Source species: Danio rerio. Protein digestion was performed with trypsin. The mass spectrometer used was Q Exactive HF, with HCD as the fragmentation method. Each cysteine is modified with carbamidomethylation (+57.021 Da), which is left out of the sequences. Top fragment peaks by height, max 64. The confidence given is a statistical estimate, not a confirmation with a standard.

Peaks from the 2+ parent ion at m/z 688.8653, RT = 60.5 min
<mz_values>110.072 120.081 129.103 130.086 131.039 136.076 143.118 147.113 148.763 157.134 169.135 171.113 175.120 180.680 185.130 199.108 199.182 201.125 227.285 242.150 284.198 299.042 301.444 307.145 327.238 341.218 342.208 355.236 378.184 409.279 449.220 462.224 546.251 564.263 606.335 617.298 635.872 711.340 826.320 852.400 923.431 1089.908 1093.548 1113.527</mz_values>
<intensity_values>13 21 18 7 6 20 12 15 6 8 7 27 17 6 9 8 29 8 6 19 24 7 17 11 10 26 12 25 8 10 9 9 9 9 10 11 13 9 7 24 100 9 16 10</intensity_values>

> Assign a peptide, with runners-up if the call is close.
#1 IGIAVPDVYAACK | very strong

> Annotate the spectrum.
129.103 y(1)-H2O
130.086 y(1)-NH3
136.076 immonium Y
143.118 a(2)
147.113 y(1)
157.134 int. IA-CO
171.113 b(2)
185.130 int. IA
242.150 int. GIA
284.198 b(3)
307.145 y(2)
327.238 a(4)
341.218 int. GIAV
355.236 b(4)
378.184 y(3)
449.220 y(4)
462.224 y(8)++
617.298 int. PDVYAA
711.340 y(6)
923.431 y(8)
1093.548 y(10)

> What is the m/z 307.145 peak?
m/z 307.145: y(2), the last 2 residues (CK), charge 1+.

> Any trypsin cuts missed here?
None present.